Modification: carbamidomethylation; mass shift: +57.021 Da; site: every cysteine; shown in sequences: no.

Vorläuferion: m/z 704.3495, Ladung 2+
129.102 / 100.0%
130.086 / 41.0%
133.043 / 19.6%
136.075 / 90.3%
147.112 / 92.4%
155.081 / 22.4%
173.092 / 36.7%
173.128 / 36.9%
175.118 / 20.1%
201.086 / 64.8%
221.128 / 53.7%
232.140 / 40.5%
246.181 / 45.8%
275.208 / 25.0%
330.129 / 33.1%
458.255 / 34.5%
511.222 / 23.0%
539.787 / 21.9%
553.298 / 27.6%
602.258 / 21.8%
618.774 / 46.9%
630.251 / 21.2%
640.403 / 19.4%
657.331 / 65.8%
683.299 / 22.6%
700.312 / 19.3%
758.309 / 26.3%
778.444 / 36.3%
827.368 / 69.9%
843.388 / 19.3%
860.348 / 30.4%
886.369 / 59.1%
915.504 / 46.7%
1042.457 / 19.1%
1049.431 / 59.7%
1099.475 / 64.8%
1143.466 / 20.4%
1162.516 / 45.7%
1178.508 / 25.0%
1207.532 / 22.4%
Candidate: AEEYHQQYLVK (prob. 0.99)
Mods: none
Formula: C64H94N16O20
Monoisotopic mass: 1406.6830 Da
Explained intensity: 55%
Cleavages seen: 9 of 10
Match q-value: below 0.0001
Protein match: Peptide methionine sulfoxide reductase A2 (MRSA2, Q9LY15)
Measured neutral mass: 1406.684 Da
Stretches of unproven order: A1-E2
Fragment ions: 129.102 (y1-H2O) | 147.112 (y1) | 136.075 (imm Y) | 201.086 (b2) | 1049.431 (b8) | 886.369 (b7) | 915.504 (y7) | 246.181 (y2) | 1162.516 (b9) | 130.086 (y1-NH3) | 173.092 (a2) | 778.444 (y6) | 458.255 (y7²⁺) | 330.129 (b3) | 758.309 (b6) | 539.787 (y8²⁺) | 602.258 (a5) | 630.251 (b5)

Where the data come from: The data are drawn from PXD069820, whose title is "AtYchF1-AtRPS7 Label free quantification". The origin of the sample is Arabidopsis thaliana. Experimental condition: material: whole seedlings; time: 11 days old. Digestion: trypsin. Run on Orbitrap Fusion Lumos, fragmented with HCD.